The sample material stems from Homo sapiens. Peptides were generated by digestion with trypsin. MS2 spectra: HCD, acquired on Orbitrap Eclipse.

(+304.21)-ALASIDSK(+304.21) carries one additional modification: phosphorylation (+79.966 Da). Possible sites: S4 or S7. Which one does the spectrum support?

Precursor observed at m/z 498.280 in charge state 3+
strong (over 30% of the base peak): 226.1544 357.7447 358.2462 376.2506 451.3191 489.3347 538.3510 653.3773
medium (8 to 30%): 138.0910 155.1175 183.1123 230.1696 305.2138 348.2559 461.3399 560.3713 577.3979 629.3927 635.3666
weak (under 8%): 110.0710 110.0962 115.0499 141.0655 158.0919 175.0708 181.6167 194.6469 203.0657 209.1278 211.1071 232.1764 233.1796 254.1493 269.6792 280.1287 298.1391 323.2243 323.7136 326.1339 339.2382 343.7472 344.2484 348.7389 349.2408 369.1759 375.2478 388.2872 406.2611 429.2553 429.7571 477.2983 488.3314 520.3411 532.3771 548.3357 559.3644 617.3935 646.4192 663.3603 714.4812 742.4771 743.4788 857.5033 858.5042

With the modification at S4, the peptide reads (+304.21)-ALAS(+79.97)IDSK(+304.21). Agreement with y2^2 at 269.6792, y2 at 538.3510 and y3 at 653.3773 is found for S4 but not for S7.

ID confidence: confident, 99%
Assigned peaks: internal DS-CO 175.0708; internal DS 203.0657; y2^2 269.6792; tag ion 305.2138; a1 348.2559; b1 376.2506; y1 451.3191; a2 461.3399; b2 489.3347; y2-H2O 520.3411; a3 532.3771; y2 538.3510; b3 560.3713; b4-H3PO4 629.3927; y3-H2O 635.3666; y3 653.3773; b5-H3PO4 742.4771; b6-H3PO4 857.5033